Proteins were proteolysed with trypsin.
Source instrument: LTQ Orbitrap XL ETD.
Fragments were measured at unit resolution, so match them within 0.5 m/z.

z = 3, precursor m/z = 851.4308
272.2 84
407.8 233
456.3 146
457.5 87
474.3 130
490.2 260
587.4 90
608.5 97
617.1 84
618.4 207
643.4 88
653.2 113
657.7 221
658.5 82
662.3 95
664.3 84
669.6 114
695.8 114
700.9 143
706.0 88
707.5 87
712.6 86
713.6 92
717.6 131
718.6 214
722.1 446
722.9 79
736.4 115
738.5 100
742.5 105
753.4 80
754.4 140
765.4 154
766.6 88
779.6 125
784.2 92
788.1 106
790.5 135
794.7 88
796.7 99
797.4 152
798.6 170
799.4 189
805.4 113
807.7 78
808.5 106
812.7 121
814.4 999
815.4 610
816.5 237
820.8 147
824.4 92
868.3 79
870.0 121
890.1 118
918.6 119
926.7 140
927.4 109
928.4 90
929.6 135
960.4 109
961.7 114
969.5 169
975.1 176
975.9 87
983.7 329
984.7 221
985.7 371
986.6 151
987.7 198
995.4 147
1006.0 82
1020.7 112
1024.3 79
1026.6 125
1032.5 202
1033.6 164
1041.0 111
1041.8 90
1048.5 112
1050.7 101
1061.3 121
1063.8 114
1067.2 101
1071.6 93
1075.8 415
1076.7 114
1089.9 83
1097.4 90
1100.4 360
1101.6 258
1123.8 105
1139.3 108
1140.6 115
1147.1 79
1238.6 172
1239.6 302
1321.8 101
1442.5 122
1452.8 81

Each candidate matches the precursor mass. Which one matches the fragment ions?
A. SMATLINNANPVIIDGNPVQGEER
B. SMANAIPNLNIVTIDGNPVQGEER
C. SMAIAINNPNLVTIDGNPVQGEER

Option: C; peptide: SMAIAINNPNLVTIDGNPVQGEER.

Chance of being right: 0.99
Identified fragments: 814.4 -> y7, 1075.8 -> y20++, 985.7 -> y9, 1100.4 -> y10, 983.7 -> y18++, 490.2 -> y4, 1101.6 -> y10 M+1, 618.4 -> y5, 1238.6 -> b12, 797.4 -> b8-H2O or y7-NH3, 986.6 -> y9 M+1, 926.7 -> y17++, 717.6 -> y6, 474.3 -> b5, 1026.6 -> b10, 918.6 -> b18++, 587.4 -> b6, 707.5 -> y13++, 272.2 -> b3-H2O, 1452.8 -> b14